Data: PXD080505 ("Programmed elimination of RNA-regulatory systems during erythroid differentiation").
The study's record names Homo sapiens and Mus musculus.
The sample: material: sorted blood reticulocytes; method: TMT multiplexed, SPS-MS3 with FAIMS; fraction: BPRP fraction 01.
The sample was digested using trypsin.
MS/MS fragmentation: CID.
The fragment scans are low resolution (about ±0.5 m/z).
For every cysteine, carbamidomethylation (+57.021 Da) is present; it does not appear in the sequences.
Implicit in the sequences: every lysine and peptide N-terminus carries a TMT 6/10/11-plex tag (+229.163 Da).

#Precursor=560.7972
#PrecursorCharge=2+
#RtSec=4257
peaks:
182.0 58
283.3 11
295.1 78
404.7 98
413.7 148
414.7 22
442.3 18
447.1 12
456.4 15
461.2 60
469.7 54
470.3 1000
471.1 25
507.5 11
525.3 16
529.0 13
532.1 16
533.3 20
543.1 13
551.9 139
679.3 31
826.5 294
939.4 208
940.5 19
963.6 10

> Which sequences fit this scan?
GSFGTFLY, probability 99%

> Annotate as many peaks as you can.
y1+ 182.0
y2+ 295.1
y4-H2O+ 525.3
precursor-H2O++ 551.9
b5+ 679.3
b6+ 826.5
b7+ 939.4
b7+ M+1 940.5

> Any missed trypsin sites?
The peptide contains none.